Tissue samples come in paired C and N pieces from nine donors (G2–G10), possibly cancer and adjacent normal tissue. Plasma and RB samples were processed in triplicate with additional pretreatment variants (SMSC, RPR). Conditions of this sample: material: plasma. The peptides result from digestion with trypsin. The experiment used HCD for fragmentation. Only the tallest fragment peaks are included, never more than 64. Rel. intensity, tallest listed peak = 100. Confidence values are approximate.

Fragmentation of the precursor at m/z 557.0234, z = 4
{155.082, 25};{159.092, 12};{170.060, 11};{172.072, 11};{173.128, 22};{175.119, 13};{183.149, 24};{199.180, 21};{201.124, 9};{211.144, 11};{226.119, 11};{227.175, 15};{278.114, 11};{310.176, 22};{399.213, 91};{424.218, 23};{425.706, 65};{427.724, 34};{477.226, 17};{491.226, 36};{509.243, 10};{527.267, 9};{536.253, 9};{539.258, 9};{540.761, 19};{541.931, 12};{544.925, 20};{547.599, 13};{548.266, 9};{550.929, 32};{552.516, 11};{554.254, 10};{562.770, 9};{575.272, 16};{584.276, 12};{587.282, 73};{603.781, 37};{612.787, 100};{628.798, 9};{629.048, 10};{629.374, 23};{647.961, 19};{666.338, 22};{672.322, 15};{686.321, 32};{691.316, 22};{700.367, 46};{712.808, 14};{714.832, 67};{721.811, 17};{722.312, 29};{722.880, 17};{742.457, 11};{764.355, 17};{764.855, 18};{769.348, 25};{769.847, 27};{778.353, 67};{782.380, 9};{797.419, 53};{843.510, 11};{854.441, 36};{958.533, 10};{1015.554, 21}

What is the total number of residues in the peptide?
The peptide has 20 residues.

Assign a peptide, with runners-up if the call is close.
KPDVSHGEMVSGFGPIYNYK, 99%

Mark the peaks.
310.18 y2, 424.22 y3, 587.28 y4, 700.37 y5, 797.42 y6, 399.21 y6^2+, 854.44 y7, 427.72 y7^2+, 425.71 b8^2+, 491.23 b9^2+, 540.76 b10^2+, 584.28 b11^2+, 612.79 b12^2+, 686.32 b13^2+, 714.83 b14^2+, 509.24 b15^3+, 575.27 b11-H2O^2+, 603.78 b12-H2O^2+, 552.52 prec-H2O^4+, 155.08 internal GP, 183.15 internal PI-CO, 211.14 internal PI, 278.11 internal YN

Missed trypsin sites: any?
None present.

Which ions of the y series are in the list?
y2, y3, y4, y5, y6 and y7.

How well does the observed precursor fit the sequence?
The deviation from the calculated m/z of 557.0228 is +1.0 ppm.

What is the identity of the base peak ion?
The m/z 612.787 peak is b12^2+, meaning the first 12 residues (KPDVSHGEMVSG), charge 2+.